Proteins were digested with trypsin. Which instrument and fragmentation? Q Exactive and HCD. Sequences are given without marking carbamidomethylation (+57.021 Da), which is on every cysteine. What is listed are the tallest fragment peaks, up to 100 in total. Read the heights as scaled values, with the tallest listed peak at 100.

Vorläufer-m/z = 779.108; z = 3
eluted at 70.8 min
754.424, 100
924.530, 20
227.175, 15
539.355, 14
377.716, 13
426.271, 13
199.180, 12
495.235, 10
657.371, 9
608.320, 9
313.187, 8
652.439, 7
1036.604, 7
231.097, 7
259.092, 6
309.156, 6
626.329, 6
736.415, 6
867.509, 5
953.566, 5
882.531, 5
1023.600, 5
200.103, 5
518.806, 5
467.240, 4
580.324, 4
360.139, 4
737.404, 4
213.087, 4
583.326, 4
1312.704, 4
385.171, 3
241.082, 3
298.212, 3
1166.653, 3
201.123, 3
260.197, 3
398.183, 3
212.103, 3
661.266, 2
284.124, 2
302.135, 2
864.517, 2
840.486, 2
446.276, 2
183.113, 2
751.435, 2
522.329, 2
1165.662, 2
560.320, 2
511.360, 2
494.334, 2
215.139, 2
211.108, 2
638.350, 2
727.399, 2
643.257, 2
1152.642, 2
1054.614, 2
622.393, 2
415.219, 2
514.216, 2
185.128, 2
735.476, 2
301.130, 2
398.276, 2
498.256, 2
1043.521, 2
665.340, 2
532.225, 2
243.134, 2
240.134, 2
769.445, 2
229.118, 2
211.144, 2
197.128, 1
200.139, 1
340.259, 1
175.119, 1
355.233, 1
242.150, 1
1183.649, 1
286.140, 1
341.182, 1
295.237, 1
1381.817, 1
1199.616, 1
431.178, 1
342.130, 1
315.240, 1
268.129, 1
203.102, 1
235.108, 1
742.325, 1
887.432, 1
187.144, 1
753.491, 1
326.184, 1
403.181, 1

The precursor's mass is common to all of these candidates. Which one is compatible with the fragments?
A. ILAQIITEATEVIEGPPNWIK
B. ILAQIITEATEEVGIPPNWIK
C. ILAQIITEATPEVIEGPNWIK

Option B.

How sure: 0.99
Labelled peaks: int(LA) at 185.13, int(IT-CO) at 187.14, int(IT-H2O) at 197.13, a(2) at 199.18, int(AQ) at 200.10, int(EV-CO) at 201.12, int(TE-CO) at 203.10, int(EV-H2O) at 211.11, int(IP) at 211.14, int(PN) at 212.10, int(TE-H2O) at 213.09, int(IT) at 215.14, b(2) at 227.18, int(EV) at 229.12, int(TE) at 231.10, int(EE-H2O) at 241.08, int(QI) at 242.15, int(EE) at 259.09, y(2) at 260.20, int(EVG-H2O) at 268.13, int(TEA-H2O) at 284.12, int(EVG) at 286.14, b(3) at 298.21, int(NW) at 301.13, int(TEA) at 302.14, int(PPN) at 309.16, int(LAQ) at 313.19, int(TEE-H2O) at 342.13, int(QII) at 355.23, int(TEE) at 360.14, y(6)++ at 377.72, int(PNW) at 398.18, a(4) at 398.28, int(TEAT) at 403.18, int(ITEA) at 415.22, b(4) at 426.27, int(EATE) at 431.18, y(3) at 446.28, int(PPNW) at 495.24, a(5) at 511.36, b(5)-NH3 at 522.33, b(5) at 539.36, y(4) at 560.32, int(PPNWI) at 608.32, b(6) at 652.44, y(5) at 657.37, b(7)-H2O at 735.48, y(6)-NH3 at 737.40, b(7) at 753.49, y(6) at 754.42, b(8)-H2O at 864.52, y(7) at 867.51, b(8) at 882.53, y(8) at 924.53, b(9) at 953.57, y(9) at 1023.60, b(10)-H2O at 1036.60, b(10) at 1054.61, y(10) at 1152.64, b(11) at 1183.65, b(12) at 1312.70